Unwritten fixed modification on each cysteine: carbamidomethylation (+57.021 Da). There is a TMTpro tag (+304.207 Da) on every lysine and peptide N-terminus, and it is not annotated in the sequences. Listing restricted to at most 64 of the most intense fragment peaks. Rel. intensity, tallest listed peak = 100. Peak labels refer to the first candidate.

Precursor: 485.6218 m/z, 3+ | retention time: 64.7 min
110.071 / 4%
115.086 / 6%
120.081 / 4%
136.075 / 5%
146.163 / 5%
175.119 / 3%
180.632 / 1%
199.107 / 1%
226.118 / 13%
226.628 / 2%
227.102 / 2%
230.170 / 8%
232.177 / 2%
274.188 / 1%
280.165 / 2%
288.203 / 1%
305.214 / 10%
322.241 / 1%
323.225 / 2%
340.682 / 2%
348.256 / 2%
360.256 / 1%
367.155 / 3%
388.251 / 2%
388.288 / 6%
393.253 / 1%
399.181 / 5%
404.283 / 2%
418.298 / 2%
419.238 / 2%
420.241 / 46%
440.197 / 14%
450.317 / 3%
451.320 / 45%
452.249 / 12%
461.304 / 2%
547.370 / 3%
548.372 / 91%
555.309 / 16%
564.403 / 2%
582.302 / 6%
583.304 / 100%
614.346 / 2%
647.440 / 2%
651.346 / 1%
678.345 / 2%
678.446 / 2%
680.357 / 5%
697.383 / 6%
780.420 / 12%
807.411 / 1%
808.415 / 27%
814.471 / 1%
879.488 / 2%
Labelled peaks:
  136.075 imm. Y
  226.118 internal-PQ
  305.214 intact tag
  388.251 y4 2+
  420.241 b1
  451.320 y1
  548.372 y2
  555.309 a2
  583.304 b2
  647.440 y3
  680.357 b3
  780.420 a4
  808.415 b4
First choice: DYPQVPK (99%)
Mods: only the fixed ones
Theoretical neutral mass: 1453.8426 Da
Precursor mass error: +0.7 ppm
Share of listed intensity explained: 74%
Bonds covered: 6 of 6
Protein's organism: Mus musculus
Neutral mass: 1453.844 Da
Stretches of unproven order: none

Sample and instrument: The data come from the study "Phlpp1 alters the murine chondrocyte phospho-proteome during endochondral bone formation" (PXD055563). Source organism: Mus musculus. Conditions of this sample: material: chondrocytes; extract: total protein (unenriched); fraction: 04. The protease used was trypsin. MS used: Orbitrap Fusion Lumos.